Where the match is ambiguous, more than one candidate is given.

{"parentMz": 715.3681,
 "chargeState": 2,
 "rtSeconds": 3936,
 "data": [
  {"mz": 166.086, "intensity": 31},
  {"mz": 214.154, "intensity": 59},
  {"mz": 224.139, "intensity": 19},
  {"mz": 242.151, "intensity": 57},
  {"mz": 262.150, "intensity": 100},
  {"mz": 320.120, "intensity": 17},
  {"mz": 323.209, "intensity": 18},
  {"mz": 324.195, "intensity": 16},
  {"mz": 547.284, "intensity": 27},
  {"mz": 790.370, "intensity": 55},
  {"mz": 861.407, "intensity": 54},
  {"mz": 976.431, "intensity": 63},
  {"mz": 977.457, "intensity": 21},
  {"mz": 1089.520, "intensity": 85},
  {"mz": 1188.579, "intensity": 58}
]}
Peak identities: [(214.15, "a2"), (224.14, "b2-H2O"), (242.15, "b2"), (262.15, "y2"), (323.21, "b3-H2O"), (324.20, "b3-NH3"), (547.28, "y5"), (790.37, "y8"), (861.41, "y9"), (976.43, "y10"), (1089.52, "y11"), (1188.58, "y12")]
Call: QLVLDAGADVADSR, 0.99
Modifications: none | Elemental formula: C59H100N18O23 | Monoisotopic mass: 1428.7209 Da | Precursor error: +0.5 ppm | Share of listed intensity explained: 90% | Bond coverage: 7 of 13 | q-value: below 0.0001 | Source protein: Carbamoyl phosphate synthase large chain (carB, A0AAJ5VEA5) | Protein positions: 134-147 | Neutral mass: 1428.722 Da | Residues whose order the peaks leave open: Q1-L2, G7-D9, V10-D12, S13-R14

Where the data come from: Sample from Microbacterium sp. Sample details: strain: Viu2A. Proteins were proteolysed with trypsin. MS used: Q Exactive HF.